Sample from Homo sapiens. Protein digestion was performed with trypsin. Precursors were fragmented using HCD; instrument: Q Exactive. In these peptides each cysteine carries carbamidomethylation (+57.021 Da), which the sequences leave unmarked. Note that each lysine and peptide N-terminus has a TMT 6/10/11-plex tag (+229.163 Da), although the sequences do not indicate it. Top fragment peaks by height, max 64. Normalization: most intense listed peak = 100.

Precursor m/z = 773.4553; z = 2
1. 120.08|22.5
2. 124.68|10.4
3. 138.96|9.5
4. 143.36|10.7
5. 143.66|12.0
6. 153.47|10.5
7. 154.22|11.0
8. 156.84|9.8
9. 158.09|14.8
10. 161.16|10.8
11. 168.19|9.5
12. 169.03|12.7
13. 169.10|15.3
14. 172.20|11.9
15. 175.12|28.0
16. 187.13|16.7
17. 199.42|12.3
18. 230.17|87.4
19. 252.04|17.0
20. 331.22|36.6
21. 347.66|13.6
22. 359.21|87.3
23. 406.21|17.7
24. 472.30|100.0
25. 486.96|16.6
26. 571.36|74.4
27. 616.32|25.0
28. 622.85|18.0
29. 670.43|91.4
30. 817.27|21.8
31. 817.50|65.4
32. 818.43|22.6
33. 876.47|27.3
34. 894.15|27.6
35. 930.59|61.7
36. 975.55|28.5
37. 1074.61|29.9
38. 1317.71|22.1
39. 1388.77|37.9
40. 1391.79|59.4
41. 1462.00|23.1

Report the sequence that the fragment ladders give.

Precursor neutral mass is 1544.896 Da (m/z 773.4553, charge state 2+).

With water plus a proton (19.018) as the starting point, the y ladder from the C-terminus reads:
y1 175.12: +156.10 = R
y ion 616.32: +441.20 = a gap (residues unknown)
y ion 876.47: +260.15 = perhaps F + L/I (order unknown)
y ion 975.55: +99.08 = V
y ion 1074.61: +99.06 = V
From the last y ion to the intact peptide (MH+): 471.29 = perhaps E + L/I, after taking off the terminal +229.16 (order unknown)

b series (read from the N-terminus; start 1.007, a proton):
b1 359.21: +358.20 = E with the terminal +229.16
b2 472.30: +113.09 = L/I
b3 571.36: +99.06 = V
b4 670.43: +99.07 = V
b5 817.50: +147.07 = F
b6 930.59: +113.09 = L/I

Sequence with mass gaps: ELVVFL<gap 441.20>R. L = Leu or Ile.

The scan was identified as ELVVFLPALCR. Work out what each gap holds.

- PALC[+57.0215]: calculated 441.205, observed 441.20
Its calculated mass is 1544.895 Da, and the precursor gives 1544.896.

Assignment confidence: 0.99
Marked peaks:
* 120.08 = F immonium
* 158.09 = y1-NH3
* 169.10 = int(PA)
* 175.12 = y1
* 230.17 = whole tag
* 331.22 = a1
* 359.21 = b1
* 472.30 = b2
* 571.36 = b3
* 616.32 = y5
* 670.43 = b4
* 817.50 = b5
* 876.47 = y7
* 930.59 = b6
* 975.55 = y8
* 1074.61 = y9